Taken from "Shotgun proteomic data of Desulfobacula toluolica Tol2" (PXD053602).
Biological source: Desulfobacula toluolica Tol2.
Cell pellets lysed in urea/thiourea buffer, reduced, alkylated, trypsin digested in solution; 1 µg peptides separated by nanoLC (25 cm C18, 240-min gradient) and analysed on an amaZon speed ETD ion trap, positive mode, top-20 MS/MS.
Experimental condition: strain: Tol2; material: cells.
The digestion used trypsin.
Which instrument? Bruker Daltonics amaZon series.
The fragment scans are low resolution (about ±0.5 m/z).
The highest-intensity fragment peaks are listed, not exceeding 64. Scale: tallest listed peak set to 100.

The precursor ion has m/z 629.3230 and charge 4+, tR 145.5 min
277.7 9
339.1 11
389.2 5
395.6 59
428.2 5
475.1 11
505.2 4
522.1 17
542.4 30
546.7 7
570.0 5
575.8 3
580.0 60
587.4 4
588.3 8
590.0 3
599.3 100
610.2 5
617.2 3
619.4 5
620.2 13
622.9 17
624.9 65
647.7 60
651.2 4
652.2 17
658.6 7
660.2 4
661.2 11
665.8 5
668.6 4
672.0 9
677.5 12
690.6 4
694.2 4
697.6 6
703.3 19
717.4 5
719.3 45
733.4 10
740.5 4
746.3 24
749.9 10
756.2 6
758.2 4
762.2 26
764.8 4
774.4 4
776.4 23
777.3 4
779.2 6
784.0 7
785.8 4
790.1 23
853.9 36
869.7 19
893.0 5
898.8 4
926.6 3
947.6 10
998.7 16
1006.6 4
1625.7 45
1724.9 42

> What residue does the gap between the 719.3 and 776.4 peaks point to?
Difference 57.1, in line with glycine (G) (residue mass 57.0).

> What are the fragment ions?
{"339.1": "b6(2+)", "395.6": "b7(2+)", "522.1": "b10(2+)", "599.3": "b18(3+)", "624.9": "precursor-H2O(4+)", "660.2": "b6-NH3", "703.3": "b21(3+)", "719.3": "y6", "749.9": "b14(2+)", "758.2": "y7-H2O", "776.4": "y7", "777.3": "y7 M+1", "785.8": "y15(2+)", "790.1": "b23(3+) or b7", "853.9": "y17-H2O(2+)", "1625.7": "b16", "1724.9": "y17"}

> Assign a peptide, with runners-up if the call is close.
HRDGNPIPGVMPILAGLGSPQEMK
Posterior probability: 0.99

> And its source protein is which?
BamB1: aldehyde:ferredoxin oxidoreductase (bamB1, K0N372), residues 230 to 253.

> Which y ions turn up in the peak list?
y6, y7, y15 and y17.